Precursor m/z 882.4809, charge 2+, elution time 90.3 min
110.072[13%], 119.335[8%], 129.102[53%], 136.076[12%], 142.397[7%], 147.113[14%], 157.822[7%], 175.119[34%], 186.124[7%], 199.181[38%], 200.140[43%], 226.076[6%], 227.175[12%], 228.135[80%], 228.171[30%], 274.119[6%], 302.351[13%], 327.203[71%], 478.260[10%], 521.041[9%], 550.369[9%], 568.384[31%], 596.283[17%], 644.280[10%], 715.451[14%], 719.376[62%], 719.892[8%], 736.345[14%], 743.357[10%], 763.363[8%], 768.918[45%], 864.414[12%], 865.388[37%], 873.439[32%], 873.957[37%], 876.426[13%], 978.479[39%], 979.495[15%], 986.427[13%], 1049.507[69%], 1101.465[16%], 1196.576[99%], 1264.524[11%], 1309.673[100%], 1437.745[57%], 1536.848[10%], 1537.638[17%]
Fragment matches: 175.119 -> y1 +R | 478.260 -> y4 +TTT | 736.345 -> y6 +EE | 865.388 -> y7 +E | 978.479 -> y8 +I | 1049.507 -> y9 +A | 1196.576 -> y10 +F | 1309.673 -> y11 +L | 1437.745 -> y12 +K | 719.376 -> y12^2 | 1536.848 -> y13 +V | 768.918 -> y13^2 | 228.135 -> b2 +NI | 327.203 -> b3 +V | 568.384 -> b5 +KL | 715.451 -> b6 +F | 550.369 -> b5-H2O | 200.140 -> a2 | 873.957 -> precursor-NH3^2 | 228.171 -> VK internal
Best candidate: NIVKLFAIEEETTTR
Posterior probability: 99%
Error: +0.4 ppm; Cleavages seen: 10 of 14; Taxon: Homo sapiens; Neutral mass: 1762.947 Da

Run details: The origin of the sample is Homo sapiens. Sample details: material: cultured breast cancer cells. Proteins were subjected to digestion with trypsin. Note that fragmentation was by HCD.